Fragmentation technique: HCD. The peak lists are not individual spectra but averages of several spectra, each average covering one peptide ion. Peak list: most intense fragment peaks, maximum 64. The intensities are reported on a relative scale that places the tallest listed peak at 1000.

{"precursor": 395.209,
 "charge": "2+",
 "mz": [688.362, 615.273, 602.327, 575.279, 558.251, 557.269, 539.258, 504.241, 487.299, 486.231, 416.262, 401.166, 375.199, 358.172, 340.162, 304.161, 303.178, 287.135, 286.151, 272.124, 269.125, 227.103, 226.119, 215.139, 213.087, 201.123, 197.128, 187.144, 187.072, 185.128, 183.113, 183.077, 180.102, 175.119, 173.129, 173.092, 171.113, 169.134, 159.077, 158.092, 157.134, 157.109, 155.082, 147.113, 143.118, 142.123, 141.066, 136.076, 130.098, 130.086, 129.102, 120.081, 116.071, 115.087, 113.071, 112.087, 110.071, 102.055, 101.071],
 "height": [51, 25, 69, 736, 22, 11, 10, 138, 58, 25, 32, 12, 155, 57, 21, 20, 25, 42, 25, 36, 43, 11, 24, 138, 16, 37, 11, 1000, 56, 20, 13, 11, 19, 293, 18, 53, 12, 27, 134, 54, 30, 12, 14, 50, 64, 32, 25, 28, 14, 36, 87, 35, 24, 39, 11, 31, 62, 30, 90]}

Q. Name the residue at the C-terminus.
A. That is arginine (R).

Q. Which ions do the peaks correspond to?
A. 175.119 y1, 304.161 y2, 375.199 y3, 504.241 y4, 575.279 y5, 688.362 y6, 215.139 b2, 157.109 y1-H2O, 158.092 y1-NH3, 286.151 y2-H2O, 287.135 y2-NH3, 358.172 y3-NH3, 486.231 y4-H2O, 557.269 y5-H2O, 558.251 y5-NH3, 197.128 b2-H2O, 187.144 a2, 157.134 int. LA-CO, 185.128 int. LA, 272.124 int. AEA, 401.166 int. AEAE, 102.055 imm(E), 112.087 imm(R-NH3)

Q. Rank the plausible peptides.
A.
1. TLAEAER 99%

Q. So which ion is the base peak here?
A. m/z: 187.144 | Ion: a2 | Description: the first 2 residues (TL), charge 1+, minus CO

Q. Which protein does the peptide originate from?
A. Modulator of FtsH protease HflC (hflC, P0ABC3), residues 260 to 266.